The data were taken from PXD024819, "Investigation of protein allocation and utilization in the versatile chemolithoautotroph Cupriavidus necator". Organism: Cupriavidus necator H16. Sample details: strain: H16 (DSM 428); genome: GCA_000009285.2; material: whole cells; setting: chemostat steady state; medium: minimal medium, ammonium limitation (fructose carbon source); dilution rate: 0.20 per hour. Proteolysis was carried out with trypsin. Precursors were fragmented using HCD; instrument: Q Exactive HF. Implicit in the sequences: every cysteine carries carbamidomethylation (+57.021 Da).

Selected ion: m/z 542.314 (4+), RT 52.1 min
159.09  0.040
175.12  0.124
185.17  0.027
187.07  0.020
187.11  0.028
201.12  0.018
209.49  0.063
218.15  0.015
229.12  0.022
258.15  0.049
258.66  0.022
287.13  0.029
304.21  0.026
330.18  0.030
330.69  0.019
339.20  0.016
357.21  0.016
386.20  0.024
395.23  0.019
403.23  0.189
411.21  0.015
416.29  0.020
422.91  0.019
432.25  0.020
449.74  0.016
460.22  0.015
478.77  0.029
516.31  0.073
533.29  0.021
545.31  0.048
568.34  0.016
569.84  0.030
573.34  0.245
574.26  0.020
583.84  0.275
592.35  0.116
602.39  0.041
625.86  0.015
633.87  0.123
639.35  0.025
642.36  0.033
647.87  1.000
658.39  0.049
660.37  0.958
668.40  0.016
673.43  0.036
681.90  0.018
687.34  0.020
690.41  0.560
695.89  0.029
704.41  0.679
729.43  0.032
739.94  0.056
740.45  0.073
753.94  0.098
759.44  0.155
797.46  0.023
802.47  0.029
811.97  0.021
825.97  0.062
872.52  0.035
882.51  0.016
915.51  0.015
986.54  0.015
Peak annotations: [(175.12, "y(1) +R"), (403.23, "y(3) +VE"), (516.31, "y(4) +I"), (258.66, "y(4) 2+"), (573.34, "y(5) +G"), (660.37, "y(6) +S"), (330.69, "y(6) 2+"), (759.44, "y(7) +V"), (872.52, "y(8) +I"), (460.22, "b(4)"), (574.26, "b(5) +N"), (687.34, "b(6) +L"), (478.77, "b(8) 2+ +LR"), (583.84, "b(10) 2+ +PL"), (647.87, "b(11) 2+ +Q"), (432.25, "b(11) 3+"), (704.41, "b(12) 2+ +I"), (753.94, "b(13) 2+ +V"), (797.46, "b(14) 2+ +S"), (825.97, "b(15) 2+ +G"), (882.51, "b(16) 2+ +I"), (287.13, "y(2)-NH3"), (386.20, "y(3)-NH3"), (642.36, "y(6)-H2O"), (639.35, "b(11)-NH3 2+"), (695.89, "b(12)-NH3 2+"), (187.11, "int VS"), (201.12, "int VE-CO"), (229.12, "int VE"), (258.15, "int SGI"), (339.20, "int PLQ"), (357.21, "int IVSG")]
Leading candidate: TSRDNLLRPLQIVSGIVER
Reliability: 99%
Close rivals: none
Formula: C93H164N30O29 | Matched intensity: 73% | Bonds covered: 12 of 18 | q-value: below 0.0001 | Measured neutral mass: 2165.227 Da